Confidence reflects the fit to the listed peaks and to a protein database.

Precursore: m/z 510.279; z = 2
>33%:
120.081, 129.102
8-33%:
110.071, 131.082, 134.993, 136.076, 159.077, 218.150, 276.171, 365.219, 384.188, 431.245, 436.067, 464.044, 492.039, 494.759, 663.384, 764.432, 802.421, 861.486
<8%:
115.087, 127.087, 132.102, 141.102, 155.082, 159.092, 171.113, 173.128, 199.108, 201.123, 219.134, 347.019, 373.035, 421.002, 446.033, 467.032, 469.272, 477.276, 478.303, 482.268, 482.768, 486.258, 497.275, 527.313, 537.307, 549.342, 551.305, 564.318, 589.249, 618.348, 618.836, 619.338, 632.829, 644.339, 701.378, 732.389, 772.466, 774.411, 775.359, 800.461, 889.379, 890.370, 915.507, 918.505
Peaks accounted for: 120.081: Imm-F, 131.082: a_2, 159.077: b_2, 201.123: y_2-NH3, 218.150: y_2, 365.219: y_3, 384.188: internal PTNA, 431.245: y_8++, 478.303: y_4, 497.275: internal PTNAI, 549.342: y_5, 644.339: internal PTNAIF, 663.384: y_6, 764.432: y_7, 861.486: y_8, 918.505: y_9
Call: TGPTNAIFKA
Estimated confidence: 0.99
Mods: none
Molecular formula: C46H74N12O14
Matched intensity: 32%
Bond coverage: 8 of 9
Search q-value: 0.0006
Order taken from the database: K9-A10

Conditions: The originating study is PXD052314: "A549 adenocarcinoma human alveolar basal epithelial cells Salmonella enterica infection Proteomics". The study's record names Escherichia coli and Homo sapiens. The sample: strain: A549; material: cells. No enzymatic digestion preceded the measurement of these peptides. These are HCD spectra acquired on Orbitrap Exploris 480.